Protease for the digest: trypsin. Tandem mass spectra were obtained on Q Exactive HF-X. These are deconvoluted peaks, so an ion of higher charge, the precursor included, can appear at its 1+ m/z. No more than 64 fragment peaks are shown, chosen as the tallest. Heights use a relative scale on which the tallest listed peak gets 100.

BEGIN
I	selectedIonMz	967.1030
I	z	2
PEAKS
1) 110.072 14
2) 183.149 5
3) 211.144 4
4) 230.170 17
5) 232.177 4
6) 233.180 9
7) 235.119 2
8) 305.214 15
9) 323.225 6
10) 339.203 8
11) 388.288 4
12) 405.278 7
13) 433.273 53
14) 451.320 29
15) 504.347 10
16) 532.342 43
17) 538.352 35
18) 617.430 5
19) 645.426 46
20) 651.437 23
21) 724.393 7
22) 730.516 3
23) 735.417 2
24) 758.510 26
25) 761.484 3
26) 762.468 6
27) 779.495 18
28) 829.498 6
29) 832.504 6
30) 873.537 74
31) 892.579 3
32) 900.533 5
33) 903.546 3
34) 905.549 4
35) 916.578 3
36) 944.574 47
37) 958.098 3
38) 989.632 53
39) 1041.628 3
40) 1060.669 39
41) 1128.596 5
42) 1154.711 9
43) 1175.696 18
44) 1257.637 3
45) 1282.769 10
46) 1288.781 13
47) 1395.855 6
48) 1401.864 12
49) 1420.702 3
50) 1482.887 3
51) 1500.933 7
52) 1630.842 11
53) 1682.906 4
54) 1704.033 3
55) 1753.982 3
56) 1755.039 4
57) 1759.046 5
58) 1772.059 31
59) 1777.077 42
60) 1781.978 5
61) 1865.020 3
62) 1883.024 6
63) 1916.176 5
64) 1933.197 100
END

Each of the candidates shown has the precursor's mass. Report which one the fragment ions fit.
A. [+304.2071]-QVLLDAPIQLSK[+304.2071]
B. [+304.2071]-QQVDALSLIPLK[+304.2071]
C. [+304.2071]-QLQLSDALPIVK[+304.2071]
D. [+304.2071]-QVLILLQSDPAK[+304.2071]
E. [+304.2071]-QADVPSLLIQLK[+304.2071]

The answer is A.

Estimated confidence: 99%
Peaks accounted for: 183.149 int(PI-CO), 211.144 int(PI), 305.214 tag ion, 339.203 int(PIQ), 405.278 a1, 433.273 b1, 451.320 y1, 504.347 a2, 532.342 b2, 538.352 y2, 617.430 a3, 645.426 b3, 651.437 y3, 730.516 a4, 758.510 b4, 761.484 y4-H2O, 762.468 y4-NH3, 779.495 y4, 873.537 b5, 892.579 y5, 916.578 a6, 944.574 b6, 958.098 p-H2O++, 989.632 y6, 1041.628 b7, 1060.669 y7, 1154.711 b8, 1175.696 y8, 1282.769 b9, 1288.781 y9, 1395.855 b10, 1401.864 y10, 1482.887 b11, 1500.933 y11, 1933.197 p